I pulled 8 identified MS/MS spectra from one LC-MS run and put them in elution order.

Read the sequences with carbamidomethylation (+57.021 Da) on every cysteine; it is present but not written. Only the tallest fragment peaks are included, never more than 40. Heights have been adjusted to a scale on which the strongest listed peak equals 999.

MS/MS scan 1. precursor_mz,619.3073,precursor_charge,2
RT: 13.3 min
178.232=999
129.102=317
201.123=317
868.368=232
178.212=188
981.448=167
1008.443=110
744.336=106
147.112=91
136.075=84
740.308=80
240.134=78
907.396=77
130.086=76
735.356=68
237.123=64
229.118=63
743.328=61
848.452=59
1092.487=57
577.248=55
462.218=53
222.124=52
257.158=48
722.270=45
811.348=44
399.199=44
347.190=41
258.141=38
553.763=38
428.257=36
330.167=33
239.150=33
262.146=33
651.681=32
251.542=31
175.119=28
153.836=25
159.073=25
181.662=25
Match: KQIGAYDDAEK
Conf.: confident, 99%
Elemental formula: C53H84N14O20 | Monoisotopic mass: 1236.5986 Da | Matched intensity: 38% | Backbone bonds with an ion: 8 of 10
Peak identities: 129.102: y1-H2O | 130.086: y1-NH3 | 136.075: Y immonium | 147.112: y1 | 239.150: b2-H2O | 240.134: b2-NH3 | 257.158: b2 | 258.141: y2-H2O | 330.167: y3-NH3 | 347.190: y3 | 462.218: y4 | 577.248: y5 | 740.308: y6 | 811.348: y7 | 868.368: y8 | 981.448: y9 | 1092.487: y10-NH3

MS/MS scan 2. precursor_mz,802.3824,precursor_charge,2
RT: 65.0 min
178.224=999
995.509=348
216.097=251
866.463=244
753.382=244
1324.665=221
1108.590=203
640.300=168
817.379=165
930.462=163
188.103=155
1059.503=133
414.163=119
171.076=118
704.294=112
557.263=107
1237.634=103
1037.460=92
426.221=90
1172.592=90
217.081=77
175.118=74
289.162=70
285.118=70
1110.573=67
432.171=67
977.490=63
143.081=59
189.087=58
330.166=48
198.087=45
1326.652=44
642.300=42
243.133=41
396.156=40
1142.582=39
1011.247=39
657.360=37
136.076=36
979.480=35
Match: NTSELELLM[Oxidation]MHNR
Conf.: probable, 90%
Alternative assignments: NTSELELLMM[Oxidation]HNR, unlikely, 5%
Too few site-determining ions to place the modification firmly.
Elemental formula: C65H110N20O23S2 | Monoisotopic mass: 1602.7494 Da | Matched intensity: 64% | Backbone bonds with an ion: 10 of 12
Peak identities (top candidate): 175.118: y1 | 188.103: a2 | 198.087: b2-H2O | 216.097: b2 | 285.118: b3-H2O | 289.162: y2 | 330.166: internal-SEL | 414.163: b4-H2O | 426.221: y3 | 432.171: b4 | 557.263: y4 | 640.300: y5-CH4SO | 704.294: y5 | 753.382: y6-CH4SO | 817.379: y6 | 866.463: y7-CH4SO | 930.462: y7 | 995.509: y8-CH4SO | 1059.503: y8 | 1108.590: y9-CH4SO | 1172.592: y9 | 1237.634: y10-CH4SO | 1324.665: y11-CH4SO

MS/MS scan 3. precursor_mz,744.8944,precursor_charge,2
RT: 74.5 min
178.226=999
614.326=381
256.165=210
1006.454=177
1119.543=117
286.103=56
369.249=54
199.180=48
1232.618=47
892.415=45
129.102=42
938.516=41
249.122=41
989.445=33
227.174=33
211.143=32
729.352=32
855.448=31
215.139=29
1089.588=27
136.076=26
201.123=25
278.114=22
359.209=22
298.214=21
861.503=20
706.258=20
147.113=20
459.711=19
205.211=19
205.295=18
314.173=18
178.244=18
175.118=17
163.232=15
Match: AAILINYDPTGPSR isolated at M+1
Conf.: confident, 99%
Elemental formula: C66H106N18O21 | Monoisotopic mass: 1486.7780 Da | Matched intensity: 44% | Backbone bonds with an ion: 7 of 13
Peak identities: 136.076: Y immonium | 175.118: y1 | 199.180: internal-IL-CO | 227.174: internal-IL | 256.165: b3 | 278.114: internal-NY | 298.214: internal-AIL | 369.249: b4 | 614.326: y6 | 729.352: y7 | 892.415: y8 | 1006.454: y9 | 1119.543: y10 | 1232.618: y11

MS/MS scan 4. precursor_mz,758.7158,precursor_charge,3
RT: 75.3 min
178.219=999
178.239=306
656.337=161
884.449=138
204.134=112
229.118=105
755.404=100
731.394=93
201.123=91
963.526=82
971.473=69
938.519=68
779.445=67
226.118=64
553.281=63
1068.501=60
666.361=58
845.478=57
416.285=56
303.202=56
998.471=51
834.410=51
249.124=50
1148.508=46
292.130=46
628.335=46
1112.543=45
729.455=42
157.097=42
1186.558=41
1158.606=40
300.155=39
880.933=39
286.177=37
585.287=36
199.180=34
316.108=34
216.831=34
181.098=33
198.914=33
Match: RIAGEEVESNTNELGEELVGK isolated at M+1
Conf.: probable, 90%
Elemental formula: C94H157N27O38 | Monoisotopic mass: 2272.1183 Da | Matched intensity: 27% | Backbone bonds with an ion: 9 of 20
Peak identities: 204.134: y2 | 286.177: y3-NH3 | 300.155: internal-ELG | 303.202: y3 | 416.285: y4 | 656.337: b6 | 731.394: y7 | 755.404: b7 | 884.449: b8 | 971.473: b9 | 1068.501: b10-NH3 | 1186.558: b11

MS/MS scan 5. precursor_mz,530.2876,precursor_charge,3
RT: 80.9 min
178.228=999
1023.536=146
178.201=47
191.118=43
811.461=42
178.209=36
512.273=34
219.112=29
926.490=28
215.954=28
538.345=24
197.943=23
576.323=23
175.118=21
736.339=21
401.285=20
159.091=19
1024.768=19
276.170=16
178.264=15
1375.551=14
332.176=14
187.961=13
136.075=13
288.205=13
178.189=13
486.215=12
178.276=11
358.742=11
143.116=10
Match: FAAFKPDLCHIIR isolated at M+1
Conf.: confident, 99%
Elemental formula: C74H114N20O17S | Monoisotopic mass: 1586.8392 Da | Matched intensity: 25% | Backbone bonds with an ion: 9 of 12
Peak identities: 175.118: y1 | 191.118: a2 | 219.112: b2 | 288.205: y2 | 401.285: y3 | 512.273: y8++ | 538.345: y4 | 576.323: y9++ | 736.339: internal-PDLCHI | 811.461: y6 | 926.490: y7 | 1023.536: y8

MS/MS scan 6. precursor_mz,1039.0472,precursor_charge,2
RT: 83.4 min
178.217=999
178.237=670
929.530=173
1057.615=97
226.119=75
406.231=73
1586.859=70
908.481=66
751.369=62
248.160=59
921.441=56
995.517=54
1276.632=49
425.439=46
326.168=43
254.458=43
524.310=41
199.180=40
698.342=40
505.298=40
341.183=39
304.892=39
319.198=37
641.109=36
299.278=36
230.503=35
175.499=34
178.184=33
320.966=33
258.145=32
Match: VDFENATEIKPEVVVSATK isolated at M+1
Conf.: probable, 90%
Elemental formula: C92H150N22O32 | Monoisotopic mass: 2075.0787 Da | Matched intensity: 12% | Backbone bonds with an ion: 5 of 18
Peak identities: 248.160: y2 | 319.198: y3 | 406.231: y4 | 505.298: y5 | 929.530: y9

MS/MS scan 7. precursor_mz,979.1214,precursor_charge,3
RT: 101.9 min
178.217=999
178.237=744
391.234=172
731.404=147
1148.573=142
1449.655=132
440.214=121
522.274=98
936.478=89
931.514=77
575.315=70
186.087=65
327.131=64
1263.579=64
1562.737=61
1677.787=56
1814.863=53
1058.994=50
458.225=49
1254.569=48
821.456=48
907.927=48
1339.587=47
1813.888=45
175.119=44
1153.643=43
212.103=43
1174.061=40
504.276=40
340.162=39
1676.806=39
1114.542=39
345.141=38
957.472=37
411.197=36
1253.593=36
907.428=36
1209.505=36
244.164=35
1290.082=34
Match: GAGATACTQGFVHNLGEDGCSIGVALESR isolated at M+1
Conf.: confident, 99%
Elemental formula: C120H192N38O44S2 | Monoisotopic mass: 2933.3396 Da | Matched intensity: 28% | Backbone bonds with an ion: 14 of 28
Peak identities: 175.119: y1 | 186.087: b3 | 340.162: b5-H2O | 411.197: b6-H2O | 504.276: y4 | 575.315: y5 | 731.404: y7 | 907.428: y17++ | 907.927: y17++ M+1 | 931.514: y9 | 1058.994: y20++ | 1114.542: y21-NH3++ | 1148.573: y11 | 1253.593: y23++ | 1263.579: y12 | 1449.655: y14 | 1562.737: y15 | 1676.806: y16

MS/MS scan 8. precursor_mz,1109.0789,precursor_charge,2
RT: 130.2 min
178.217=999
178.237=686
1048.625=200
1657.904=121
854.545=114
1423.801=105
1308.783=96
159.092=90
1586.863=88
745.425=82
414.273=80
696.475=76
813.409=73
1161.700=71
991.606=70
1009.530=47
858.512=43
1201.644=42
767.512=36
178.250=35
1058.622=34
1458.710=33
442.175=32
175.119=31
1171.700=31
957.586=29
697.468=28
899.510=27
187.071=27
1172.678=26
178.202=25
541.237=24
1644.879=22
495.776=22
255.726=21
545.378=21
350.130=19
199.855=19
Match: GEWSVAYDFLGHSAPIIVVR isolated at M+1
Conf.: confident, 99%
Elemental formula: C104H154N26O28 | Monoisotopic mass: 2215.1426 Da | Matched intensity: 33% | Backbone bonds with an ion: 12 of 19
Peak identities: 159.092: W immonium | 175.119: y1 | 187.071: b2 | 442.175: b4-H2O | 541.237: b5-H2O | 696.475: y6 | 767.512: y7 | 854.545: y8 | 991.606: y9 | 1048.625: y10 | 1161.700: y11 | 1308.783: y12 | 1423.801: y13 | 1586.863: y14 | 1657.904: y15

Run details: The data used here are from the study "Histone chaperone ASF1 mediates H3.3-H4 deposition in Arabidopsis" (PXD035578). This one is from Arabidopsis thaliana. Digestion was done with trypsin. Peptides were fragmented with HCD.